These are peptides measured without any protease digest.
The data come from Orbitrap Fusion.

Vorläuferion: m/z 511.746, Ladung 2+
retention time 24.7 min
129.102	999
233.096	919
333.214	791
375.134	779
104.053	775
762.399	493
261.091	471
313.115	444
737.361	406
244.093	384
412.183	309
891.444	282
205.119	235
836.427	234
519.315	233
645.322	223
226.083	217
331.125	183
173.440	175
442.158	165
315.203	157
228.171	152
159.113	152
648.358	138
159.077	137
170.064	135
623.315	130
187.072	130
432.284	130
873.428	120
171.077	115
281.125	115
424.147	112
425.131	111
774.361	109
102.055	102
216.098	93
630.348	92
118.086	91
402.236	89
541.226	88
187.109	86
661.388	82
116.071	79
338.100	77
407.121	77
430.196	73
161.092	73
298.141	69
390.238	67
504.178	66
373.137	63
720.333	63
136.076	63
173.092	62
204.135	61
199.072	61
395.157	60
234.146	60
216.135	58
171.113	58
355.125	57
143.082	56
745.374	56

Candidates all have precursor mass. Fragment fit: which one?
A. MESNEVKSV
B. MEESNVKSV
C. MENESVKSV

C (MENESVKSV).

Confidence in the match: firm
Peak assignments: 102.055 (imm E); 104.053 (imm M); 118.086 (y1); 187.109 (y2-H2O); 205.119 (y2); 216.098 (int(EN-CO)); 216.135 (int(KS)); 226.083 (int(EN-H2O)); 228.171 (int(VK)); 233.096 (a2); 244.093 (int(EN)); 261.091 (b2); 313.115 (int(NES-H2O)); 315.203 (y3-H2O); 331.125 (int(NES)); 333.214 (y3); 355.125 (int(ENE-H2O)); 373.137 (int(ENE)); 375.134 (b3); 402.236 (int(SVKS)); 430.196 (int(NESV)); 432.284 (y4); 504.178 (b4); 519.315 (y5); 630.348 (y6-H2O); 648.358 (y6); 745.374 (y7-NH3); 762.399 (y7); 873.428 (y8-H2O); 891.444 (y8)